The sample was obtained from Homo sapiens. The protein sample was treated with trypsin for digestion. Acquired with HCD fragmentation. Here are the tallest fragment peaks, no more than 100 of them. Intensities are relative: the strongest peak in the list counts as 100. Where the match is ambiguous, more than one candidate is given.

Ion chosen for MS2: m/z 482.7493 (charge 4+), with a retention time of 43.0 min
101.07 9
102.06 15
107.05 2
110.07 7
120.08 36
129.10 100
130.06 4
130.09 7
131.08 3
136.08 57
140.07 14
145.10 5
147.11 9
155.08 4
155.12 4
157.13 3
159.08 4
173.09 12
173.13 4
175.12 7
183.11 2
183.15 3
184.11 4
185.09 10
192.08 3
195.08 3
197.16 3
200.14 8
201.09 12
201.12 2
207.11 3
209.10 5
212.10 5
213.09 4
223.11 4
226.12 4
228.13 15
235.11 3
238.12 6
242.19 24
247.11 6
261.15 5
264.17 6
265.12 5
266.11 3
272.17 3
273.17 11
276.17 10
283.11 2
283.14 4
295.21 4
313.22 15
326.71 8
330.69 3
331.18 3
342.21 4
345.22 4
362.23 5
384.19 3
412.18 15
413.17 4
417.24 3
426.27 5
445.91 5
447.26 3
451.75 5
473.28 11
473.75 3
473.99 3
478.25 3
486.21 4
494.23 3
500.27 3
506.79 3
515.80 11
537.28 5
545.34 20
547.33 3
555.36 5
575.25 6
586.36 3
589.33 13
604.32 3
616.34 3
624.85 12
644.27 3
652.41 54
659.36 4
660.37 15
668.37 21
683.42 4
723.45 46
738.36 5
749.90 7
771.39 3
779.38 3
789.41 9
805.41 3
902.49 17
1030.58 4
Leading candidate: QTAEYSAFKLEN(deam)ERLK
Match confidence: very high
Calculated mass: 1926.9687 Da; Matched intensity: 54%; Protein: Outer dense fiber protein 2 (ODF2, Q5BJF6); Neutral mass: 1926.968 Da; Residues whose order the peaks leave open: Q1-E4, E13-L15
Marked peaks: 147.11 (y1+), 545.34 (y4+), 273.17 (y4++), 660.37 (y5+), 330.69 (y5++), 789.41 (y6+), 902.49 (y7+), 451.75 (y7++), 515.80 (y8++), 589.33 (y9++), 624.85 (y10++), 668.37 (y11++), 445.91 (y11+++), 749.90 (y12++), 500.27 (y12+++), 129.10 (y1-H2O+), 130.09 (y1-NH3+), 242.19 (y2-H2O+), 200.14 (y3-NH3++), 264.17 (y4-H2O++), 771.39 (y6-H2O+), 506.79 (y8-H2O++), 616.34 (y10-NH3++), 659.36 (y11-H2O++), 805.41 (y13-H2O++), 212.10 (b2-H2O+), 213.09 (b2-NH3+), 283.14 (b3-H2O+), 412.18 (b4-H2O+), 575.25 (b5-H2O+), 101.07 (a1+), 478.25 (parent-H2O++++), 102.06 (immonium E), 120.08 (immonium F), 136.08 (immonium Y)